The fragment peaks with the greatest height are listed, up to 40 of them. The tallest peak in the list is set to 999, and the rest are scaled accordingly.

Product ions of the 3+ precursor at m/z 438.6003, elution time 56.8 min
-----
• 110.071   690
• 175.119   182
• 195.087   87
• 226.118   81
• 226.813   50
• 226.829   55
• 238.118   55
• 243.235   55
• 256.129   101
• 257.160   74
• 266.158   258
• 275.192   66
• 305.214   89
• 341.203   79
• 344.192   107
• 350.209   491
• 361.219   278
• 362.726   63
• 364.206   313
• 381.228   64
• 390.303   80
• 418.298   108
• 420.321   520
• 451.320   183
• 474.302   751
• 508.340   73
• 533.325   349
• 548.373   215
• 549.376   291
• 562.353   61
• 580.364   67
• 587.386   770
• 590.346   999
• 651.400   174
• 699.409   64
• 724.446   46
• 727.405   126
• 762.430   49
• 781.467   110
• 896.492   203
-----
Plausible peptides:
* [+304.2071]-IDGHLISVR, high
Modified residues: a TMTpro tag on the N-terminus
Monoisotopic mass: 1312.7788 Da
Precursor error: +0.2 ppm
Share of listed intensity explained: 65%
Cleavages seen: 7 of 8
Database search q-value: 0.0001
Measured neutral mass: 1312.779 Da
Labelled peaks:
110.071 immonium H
175.119 y1
195.087 int. GH
257.160 y2-NH3
305.214 cleaved tag
344.192 y3-NH3
361.219 y3
362.726 y6^2
364.206 b4^2
390.303 a1
418.298 b1
474.302 y4
533.325 b2
562.353 a3
587.386 y5
590.346 b3
699.409 a4
724.446 y6
727.405 b4
781.467 y7
896.492 y8

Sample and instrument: Digestion enzyme: trypsin. Data were collected on Orbitrap Fusion Lumos.